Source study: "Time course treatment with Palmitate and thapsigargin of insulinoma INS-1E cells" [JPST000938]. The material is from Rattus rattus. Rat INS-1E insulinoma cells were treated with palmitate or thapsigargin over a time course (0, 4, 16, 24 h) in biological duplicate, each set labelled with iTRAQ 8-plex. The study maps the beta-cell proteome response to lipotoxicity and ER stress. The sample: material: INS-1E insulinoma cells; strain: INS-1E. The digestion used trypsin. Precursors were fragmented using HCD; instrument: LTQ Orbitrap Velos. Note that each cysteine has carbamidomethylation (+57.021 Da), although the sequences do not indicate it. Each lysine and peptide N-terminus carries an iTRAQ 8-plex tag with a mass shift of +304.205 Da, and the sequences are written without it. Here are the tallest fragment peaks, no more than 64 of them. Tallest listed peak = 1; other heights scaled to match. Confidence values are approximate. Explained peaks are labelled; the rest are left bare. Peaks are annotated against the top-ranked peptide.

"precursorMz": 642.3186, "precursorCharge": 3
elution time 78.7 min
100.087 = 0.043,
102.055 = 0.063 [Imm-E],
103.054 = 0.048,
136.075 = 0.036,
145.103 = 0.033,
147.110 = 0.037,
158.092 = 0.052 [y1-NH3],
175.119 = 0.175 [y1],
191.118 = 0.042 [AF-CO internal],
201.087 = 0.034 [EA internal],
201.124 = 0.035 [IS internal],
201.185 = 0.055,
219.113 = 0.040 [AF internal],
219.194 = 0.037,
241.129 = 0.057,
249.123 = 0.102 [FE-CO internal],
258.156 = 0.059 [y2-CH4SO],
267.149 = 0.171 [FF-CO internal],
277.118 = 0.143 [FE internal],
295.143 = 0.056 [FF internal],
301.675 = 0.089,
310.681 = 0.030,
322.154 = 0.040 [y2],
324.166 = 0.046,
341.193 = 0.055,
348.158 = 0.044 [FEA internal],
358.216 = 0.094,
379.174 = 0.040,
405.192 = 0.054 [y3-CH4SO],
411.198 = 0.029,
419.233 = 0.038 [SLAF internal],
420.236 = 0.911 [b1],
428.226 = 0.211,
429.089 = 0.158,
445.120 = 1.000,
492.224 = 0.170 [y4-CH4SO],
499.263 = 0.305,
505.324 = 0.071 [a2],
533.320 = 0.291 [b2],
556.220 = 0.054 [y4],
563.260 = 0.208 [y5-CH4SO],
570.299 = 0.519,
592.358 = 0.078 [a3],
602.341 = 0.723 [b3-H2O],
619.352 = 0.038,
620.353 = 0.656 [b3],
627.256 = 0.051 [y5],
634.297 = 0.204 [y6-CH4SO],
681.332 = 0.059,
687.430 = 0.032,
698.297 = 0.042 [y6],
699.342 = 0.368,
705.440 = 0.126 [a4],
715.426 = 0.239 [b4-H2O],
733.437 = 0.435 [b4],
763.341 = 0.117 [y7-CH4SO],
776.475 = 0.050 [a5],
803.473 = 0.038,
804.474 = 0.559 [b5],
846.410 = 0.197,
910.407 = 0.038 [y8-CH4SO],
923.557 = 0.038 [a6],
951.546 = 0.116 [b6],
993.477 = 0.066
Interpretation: DISLAFFEAASM[+15.9949]M[+15.9949]R (0.99)
Formula: C77[13C]7H133N20[15N]O26S2 | Precursor error: -1.9 ppm | Neutral mass: 1923.934 Da | Stretches of unproven order: F7-E8, S11-M12